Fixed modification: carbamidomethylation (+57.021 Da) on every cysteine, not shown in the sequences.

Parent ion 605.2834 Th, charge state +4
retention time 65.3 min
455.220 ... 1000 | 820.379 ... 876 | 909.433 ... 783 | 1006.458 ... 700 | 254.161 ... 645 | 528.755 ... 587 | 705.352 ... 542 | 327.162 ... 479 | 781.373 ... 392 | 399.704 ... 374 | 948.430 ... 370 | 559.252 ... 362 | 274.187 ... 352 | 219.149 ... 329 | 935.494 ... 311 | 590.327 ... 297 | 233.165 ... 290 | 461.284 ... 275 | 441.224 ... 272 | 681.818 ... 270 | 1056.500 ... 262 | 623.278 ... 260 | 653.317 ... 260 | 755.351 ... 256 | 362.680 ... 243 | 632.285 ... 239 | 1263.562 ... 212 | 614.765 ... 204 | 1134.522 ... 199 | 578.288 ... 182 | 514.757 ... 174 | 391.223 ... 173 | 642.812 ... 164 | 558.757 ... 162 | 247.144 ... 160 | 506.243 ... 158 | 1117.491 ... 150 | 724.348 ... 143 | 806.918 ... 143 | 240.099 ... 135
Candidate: RPHFDAGQFVEQWDDESARK
Assignment confidence: 99%
Other possibilities: none
Matched intensity: 79%
Cleavages seen: 14 of 19
Source protein: Uptake hydrogenase small subunit (EHO51_17475, A0A3G8MA28)
Residues the ladder does not order: R1-P2, F4-D5, S17-K20
Ions assigned: 219.149 = int FV-28 | 247.144 = int FV | 254.161 = b2 | 327.162 = b5^2+ | 362.680 = b6^2+ | 391.223 = b3 | 455.220 = b8^2+ | 461.284 = y4 | 528.755 = b9^2+ | 558.757 = y9-18^2+ | 559.252 = y9-17^2+ | 578.288 = b10^2+ | 590.327 = y5 | 623.278 = y10-18^2+ | 632.285 = y10^2+ | 642.812 = b11^2+ | 653.317 = b5 | 681.818 = y11^2+ | 705.352 = y6 | 724.348 = b6 | 755.351 = y12^2+ | 781.373 = b7 | 820.379 = y7 | 909.433 = b8 | 1006.458 = y8 | 1056.500 = b9 | 1117.491 = y9-17 | 1134.522 = y9 | 1263.562 = y10

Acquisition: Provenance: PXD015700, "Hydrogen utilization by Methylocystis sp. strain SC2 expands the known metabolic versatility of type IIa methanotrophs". Organism(s): Methylocystis hydrogenophila. Recorded for this sample: strain: SC2; material: cells. The digesting enzyme was trypsin. Acquisition was done on Q Exactive.